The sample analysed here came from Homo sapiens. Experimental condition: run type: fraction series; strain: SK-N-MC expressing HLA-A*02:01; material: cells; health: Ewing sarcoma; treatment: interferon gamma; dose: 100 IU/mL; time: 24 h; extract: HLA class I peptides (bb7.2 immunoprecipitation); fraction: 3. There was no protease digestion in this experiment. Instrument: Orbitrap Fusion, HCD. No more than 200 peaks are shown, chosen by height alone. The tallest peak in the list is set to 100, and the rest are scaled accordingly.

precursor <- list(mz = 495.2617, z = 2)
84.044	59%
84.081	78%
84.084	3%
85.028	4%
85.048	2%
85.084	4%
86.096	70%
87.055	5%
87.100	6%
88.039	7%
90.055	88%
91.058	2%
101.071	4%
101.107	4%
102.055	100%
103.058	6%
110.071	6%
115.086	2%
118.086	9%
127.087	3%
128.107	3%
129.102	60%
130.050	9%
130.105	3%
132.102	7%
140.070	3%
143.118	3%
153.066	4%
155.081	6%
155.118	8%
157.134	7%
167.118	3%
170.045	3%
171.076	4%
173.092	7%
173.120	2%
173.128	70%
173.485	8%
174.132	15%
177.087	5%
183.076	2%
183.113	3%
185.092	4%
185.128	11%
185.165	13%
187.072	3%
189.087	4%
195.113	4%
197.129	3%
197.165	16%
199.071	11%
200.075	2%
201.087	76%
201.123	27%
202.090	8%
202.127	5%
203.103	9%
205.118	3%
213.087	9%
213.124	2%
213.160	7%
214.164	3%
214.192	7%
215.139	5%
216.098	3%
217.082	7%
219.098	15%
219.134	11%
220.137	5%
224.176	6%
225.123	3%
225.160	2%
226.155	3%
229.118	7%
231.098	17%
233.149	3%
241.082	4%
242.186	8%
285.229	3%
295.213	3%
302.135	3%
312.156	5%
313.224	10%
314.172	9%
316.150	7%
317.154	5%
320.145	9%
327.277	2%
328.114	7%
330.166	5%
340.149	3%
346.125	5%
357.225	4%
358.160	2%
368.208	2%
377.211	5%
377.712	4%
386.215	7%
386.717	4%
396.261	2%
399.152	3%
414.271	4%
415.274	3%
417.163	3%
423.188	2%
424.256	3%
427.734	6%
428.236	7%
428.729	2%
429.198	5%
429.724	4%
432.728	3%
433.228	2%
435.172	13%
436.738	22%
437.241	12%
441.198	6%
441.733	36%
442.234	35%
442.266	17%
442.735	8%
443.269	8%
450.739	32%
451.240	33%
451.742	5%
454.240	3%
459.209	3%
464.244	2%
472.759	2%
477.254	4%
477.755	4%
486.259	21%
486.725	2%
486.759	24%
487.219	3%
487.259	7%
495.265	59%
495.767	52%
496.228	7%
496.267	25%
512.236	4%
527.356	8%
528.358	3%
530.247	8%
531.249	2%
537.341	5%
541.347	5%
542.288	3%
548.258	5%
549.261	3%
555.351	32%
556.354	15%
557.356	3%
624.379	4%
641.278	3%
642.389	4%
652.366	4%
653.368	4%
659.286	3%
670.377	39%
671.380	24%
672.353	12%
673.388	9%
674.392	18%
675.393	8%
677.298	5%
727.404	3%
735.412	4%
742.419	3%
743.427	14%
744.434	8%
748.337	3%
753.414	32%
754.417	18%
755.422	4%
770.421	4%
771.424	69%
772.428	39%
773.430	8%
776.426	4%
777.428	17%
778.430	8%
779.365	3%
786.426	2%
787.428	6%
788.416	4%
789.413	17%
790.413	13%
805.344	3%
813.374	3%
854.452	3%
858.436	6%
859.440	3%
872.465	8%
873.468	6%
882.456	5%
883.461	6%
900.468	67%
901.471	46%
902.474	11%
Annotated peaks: y1 (90.055), y2 (219.098), y3 (320.145), y4 (435.172), y5 (548.258), y6 (677.298), y7 (748.337), b2 (242.186), b3 (313.224), b4 (442.266), b5 (555.351), b6 (670.377), b7 (771.424), b7 2+ (386.215), b8 (900.468), b8 2+ (450.739), y2-H2O (201.087), y3-H2O (302.135), y4-H2O (417.163), y5-H2O (530.247), y6-H2O (659.286), b2-H2O (224.176), b2-NH3 (225.160), b3-H2O (295.213), b4-H2O (424.256), b4-NH3 2+ (213.124), b5-H2O (537.341), b6-H2O (652.366), b7-H2O (753.414), b7-H2O 2+ (377.211), b8-H2O (882.456), b8-H2O 2+ (441.733), a1 (101.107), a2 (214.192), a3 (285.229), a4 (414.271), a5 (527.356), a7 (743.427), prec-H2O 2+ (486.259), prec 2+ (495.265), int(IA-CO) (157.134), int(IA) (185.128), int(DT-CO) (189.087), int(DT-H2O) (199.071), int(LD-CO) (201.123), int(TE-CO) (203.103), int(TE-H2O) (213.087), int(DT) (217.082), int(LD) (229.118), int(TE) (231.098), int(LDT-H2O) (312.156), int(IAE) (314.172), int(DTE-H2O) (328.114), int(LDT) (330.166), int(ELD-H2O) (340.149), int(DTE) (346.125), int(ELD) (358.160), int(AELD) (429.198), int(ELDT) (459.209), immonium E-H2O (84.044), immonium K-NH3 (84.081), immonium L/I (86.096), immonium D (88.039), immonium E (102.055), immonium L/I 13C (87.100), y1 13C (91.058), immonium E 13C (103.058), int(DT-H2O) 13C (200.075), y2-H2O 13C (202.090), int(LD-CO) 13C (202.127), b7-H2O 2+ 13C (377.712), b7 2+ 13C (386.717), b8-H2O 2+ 13C (442.234), b8-H2O 2+ 13C2 (442.735), b4 13C (443.269), b8 2+ 13C (451.240), b8 2+ 13C2 (451.742), prec-H2O 2+ 13C (486.759), prec-H2O 2+ 13C2 (487.259), prec 2+ 13C (495.767), prec 2+ 13C2 (496.267), a5 13C (528.358), y5-H2O 13C (531.249), y5 13C (549.261), b5 13C (556.354), b5 13C2 (557.356), b6 13C (671.380), a7 13C (744.434), b7-H2O 13C (754.417), b7-H2O 13C2 (755.422), b7 13C (772.428), b7 13C2 (773.430), b8-H2O 13C (883.461), b8 13C (901.471), b8 13C2 (902.474)
Peptide candidates:
1) KIAELDTEA (prob. 0.99)
Modified residues: none | Chemical formula: C42H72N10O17 | Intensity explained: 71% | Bond coverage: 7 of 8 | Protein: Chromodomain-helicase-DNA-binding protein 6 (CHD6, Q8TD26) | Order not shown by the fragments: K1-I2